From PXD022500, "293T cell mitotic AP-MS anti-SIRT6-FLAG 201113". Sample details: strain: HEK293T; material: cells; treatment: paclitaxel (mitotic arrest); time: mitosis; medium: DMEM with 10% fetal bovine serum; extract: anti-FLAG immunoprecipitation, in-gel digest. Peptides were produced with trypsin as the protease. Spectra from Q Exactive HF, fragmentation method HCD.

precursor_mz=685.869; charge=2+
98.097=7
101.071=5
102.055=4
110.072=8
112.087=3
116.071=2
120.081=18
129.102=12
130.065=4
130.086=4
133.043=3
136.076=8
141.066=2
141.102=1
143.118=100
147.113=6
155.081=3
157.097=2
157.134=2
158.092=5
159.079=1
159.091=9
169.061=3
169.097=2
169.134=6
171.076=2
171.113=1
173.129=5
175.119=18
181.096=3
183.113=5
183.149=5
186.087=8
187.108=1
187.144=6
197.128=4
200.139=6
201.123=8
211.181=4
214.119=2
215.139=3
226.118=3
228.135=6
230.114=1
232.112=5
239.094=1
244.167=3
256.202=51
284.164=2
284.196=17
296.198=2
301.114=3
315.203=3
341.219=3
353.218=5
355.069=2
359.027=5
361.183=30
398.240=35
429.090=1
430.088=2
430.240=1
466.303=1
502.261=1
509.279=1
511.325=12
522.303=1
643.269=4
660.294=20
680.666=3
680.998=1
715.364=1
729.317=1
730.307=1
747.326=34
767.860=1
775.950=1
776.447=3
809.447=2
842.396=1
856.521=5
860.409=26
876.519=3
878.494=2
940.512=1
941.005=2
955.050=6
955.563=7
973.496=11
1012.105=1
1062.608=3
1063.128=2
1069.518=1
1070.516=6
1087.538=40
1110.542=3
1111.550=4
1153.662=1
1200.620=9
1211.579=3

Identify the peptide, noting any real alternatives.
* [Carbamidomethyl]-ILNLLSPSDGER - 85%
* another sequence or form - 15%

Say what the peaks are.
m/z 175.119: y1
m/z 361.183: y3
m/z 660.294: y6
m/z 747.326: y7
m/z 860.409: y8
m/z 973.496: y9
m/z 1087.538: y10
m/z 1200.620: y11
m/z 171.113: b1
m/z 284.196: b2
m/z 398.240: b3
m/z 511.325: b4
m/z 158.092: y1-NH3
m/z 643.269: y6-NH3
m/z 729.317: y7-H2O
m/z 730.307: y7-NH3
m/z 842.396: y8-H2O
m/z 1069.518: y10-H2O
m/z 1070.516: y10-NH3
m/z 878.494: b8-NH3
m/z 143.118: a1
m/z 256.202: a2
m/z 173.129: internal-LS-CO
m/z 183.113: internal-LS-H2O
m/z 200.139: internal-LN-CO
m/z 201.123: internal-LS
m/z 228.135: internal-LN
m/z 341.219: internal-LNL
m/z 102.055: imm(E)
m/z 112.087: imm(R-NH3)

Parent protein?
General transcription factor 3C polypeptide 3 (GTF3C3, Q9Y5Q9), residues 277 to 288.